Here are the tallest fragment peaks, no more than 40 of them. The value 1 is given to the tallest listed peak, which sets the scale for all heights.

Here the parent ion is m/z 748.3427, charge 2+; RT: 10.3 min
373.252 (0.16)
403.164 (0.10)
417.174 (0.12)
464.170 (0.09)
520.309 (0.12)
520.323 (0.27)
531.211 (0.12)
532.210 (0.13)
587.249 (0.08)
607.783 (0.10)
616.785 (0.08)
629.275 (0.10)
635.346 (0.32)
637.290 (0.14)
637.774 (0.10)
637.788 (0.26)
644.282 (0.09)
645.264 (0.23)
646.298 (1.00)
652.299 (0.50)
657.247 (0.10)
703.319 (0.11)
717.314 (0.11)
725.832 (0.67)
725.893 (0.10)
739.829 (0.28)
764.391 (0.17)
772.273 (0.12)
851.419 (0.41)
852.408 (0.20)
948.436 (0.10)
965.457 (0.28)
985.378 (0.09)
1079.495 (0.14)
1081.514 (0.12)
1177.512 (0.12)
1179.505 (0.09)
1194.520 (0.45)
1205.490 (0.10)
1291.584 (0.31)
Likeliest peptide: (cam)-FPDNNSEDFVVR (confidence 85%)
Elemental formula: C65H94N18O23; Monoisotopic mass: 1494.6739 Da; Precursor error: -2.1 ppm; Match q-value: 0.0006; Protein: Cilia- and flagella-associated protein 91 (Cfap91, Q8BRC6); Order not shown by the fragments: V10-R12
Fragment ions:
- 373.25: y(3) +VVR
- 520.32: y(4) +F
- 635.35: y(5) +D
- 764.39: y(6) +E
- 851.42: y(7) +S
- 965.46: y(8) +N
- 1079.50: y(9) +N
- 1194.52: y(10) +D
- 1291.58: y(11) +P
- 646.30: y(11)^2+
- 417.17: b(3) +(cam)-FPD
- 531.21: b(4) +N
- 645.26: b(5) +N
- 948.44: y(8)-NH3
- 1177.51: y(10)-NH3
- 637.29: y(11)-H2O^2+
- 637.79: y(11)-NH3^2+
- 1205.49: b(10)-NH3
- 739.83: p-NH3^2+
- 657.25: internal PDNNSE

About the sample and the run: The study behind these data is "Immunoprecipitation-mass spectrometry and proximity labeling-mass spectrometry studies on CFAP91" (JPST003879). The sample under study is from Mus musculus. The study asks which proteins interact with or lie close to the radial spoke 3 protein CFAP91 in mouse testis and sperm. Testis lysates from wild-type mice and from Cfap91 knockout mice rescued with a CFAP91-BioID2-3xFLAG transgene were immunoprecipitated with anti-FLAG. Sperm from the same genotypes were biotin-labelled and streptavidin pull-downs were analysed by LC-MS/MS. Recorded for this sample: method: nanoLC-MS/MS, timsTOF Pro. The protease here was trypsin.